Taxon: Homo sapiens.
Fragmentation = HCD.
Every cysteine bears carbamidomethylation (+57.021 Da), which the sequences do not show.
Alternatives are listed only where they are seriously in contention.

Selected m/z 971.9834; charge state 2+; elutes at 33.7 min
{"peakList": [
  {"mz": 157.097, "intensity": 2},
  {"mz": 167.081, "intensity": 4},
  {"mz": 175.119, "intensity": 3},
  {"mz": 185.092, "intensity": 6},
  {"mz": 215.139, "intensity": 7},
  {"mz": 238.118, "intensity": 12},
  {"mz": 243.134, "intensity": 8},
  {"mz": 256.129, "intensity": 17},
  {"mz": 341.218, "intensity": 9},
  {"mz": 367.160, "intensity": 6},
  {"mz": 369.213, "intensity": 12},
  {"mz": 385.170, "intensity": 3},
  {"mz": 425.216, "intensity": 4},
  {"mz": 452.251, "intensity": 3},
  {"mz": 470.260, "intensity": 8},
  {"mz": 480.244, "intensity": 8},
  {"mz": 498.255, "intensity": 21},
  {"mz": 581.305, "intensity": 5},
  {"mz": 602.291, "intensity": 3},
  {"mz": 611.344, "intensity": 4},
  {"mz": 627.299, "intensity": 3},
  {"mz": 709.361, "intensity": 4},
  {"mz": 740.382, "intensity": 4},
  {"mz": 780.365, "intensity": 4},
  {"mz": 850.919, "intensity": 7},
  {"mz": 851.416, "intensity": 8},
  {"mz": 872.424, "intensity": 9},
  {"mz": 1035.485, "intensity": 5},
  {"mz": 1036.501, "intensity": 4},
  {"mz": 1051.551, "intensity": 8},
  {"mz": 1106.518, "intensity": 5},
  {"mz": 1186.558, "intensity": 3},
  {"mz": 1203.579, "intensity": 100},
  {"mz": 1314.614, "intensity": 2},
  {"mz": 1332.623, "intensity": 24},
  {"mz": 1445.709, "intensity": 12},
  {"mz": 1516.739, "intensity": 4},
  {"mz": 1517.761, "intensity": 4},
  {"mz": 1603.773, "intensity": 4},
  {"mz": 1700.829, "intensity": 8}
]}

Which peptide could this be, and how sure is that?
IEPSALEPAYYQGVYSR
ID confidence: near certain, 99%

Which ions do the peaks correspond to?
157.097 is GV internal; 167.081 is PS-H2O internal; 175.119 is y1; 185.092 is PS internal; 215.139 is a2; 238.118 is PSA-H2O internal; 243.134 is b2; 256.129 is PSA internal; 369.213 is PSAL internal; 385.170 is EPSA internal; 425.216 is y3; 470.260 is a5; 480.244 is b5-H2O; 498.255 is b5; 581.305 is y5; 602.291 is y10²⁺; 611.344 is b6; 709.361 is y6; 740.382 is b7; 850.919 is y15²⁺; 851.416 is y15²⁺+i; 872.424 is y7; 1035.485 is y8; 1106.518 is y9; 1186.558 is y10-NH3; 1203.579 is y10; 1314.614 is y11-H2O; 1332.623 is y11; 1445.709 is y12; 1516.739 is y13; 1603.773 is y14; 1700.829 is y15

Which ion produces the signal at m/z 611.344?
m/z 611.344 = b6; the first 6 residues (IEPSAL), charge 1+.

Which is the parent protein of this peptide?
Hepatocyte nuclear factor 3-alpha (FOXA1, P55317), residues 450 to 466.